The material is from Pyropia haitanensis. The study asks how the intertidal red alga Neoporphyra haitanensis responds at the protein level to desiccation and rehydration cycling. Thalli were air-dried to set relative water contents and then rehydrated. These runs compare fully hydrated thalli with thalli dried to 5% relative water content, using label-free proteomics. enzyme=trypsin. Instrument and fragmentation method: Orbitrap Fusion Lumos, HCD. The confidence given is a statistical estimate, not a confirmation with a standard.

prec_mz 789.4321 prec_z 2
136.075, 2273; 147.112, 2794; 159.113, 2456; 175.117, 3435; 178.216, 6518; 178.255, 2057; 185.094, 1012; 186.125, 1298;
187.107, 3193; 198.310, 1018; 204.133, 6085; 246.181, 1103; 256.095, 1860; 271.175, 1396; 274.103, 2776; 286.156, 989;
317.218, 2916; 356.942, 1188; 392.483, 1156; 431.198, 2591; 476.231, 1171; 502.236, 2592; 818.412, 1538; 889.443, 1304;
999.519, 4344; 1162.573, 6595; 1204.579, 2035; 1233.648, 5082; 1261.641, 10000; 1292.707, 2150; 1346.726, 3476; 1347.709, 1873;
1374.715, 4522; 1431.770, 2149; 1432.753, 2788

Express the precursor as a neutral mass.
1576.850 Da, the result of (m/z minus 1.00728) times 2.

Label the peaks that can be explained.
147.112 y1 | 204.133 y2 | 317.218 y3 | 1292.707 y11 | 187.107 b2 | 999.519 b9 | 1162.573 b10 | 1261.641 b11 | 1374.715 b12 | 1431.770 b13 | 186.125 y2-H2O | 159.113 a2 | 1233.648 a11 | 1346.726 a12 | 136.075 Imm-Y

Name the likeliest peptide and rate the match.
SVVAELRDEYVIGK - 99%

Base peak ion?
Ion b11 is the peak at m/z 1261.641: the first 11 residues (SVVAELRDEYV), charge 1+.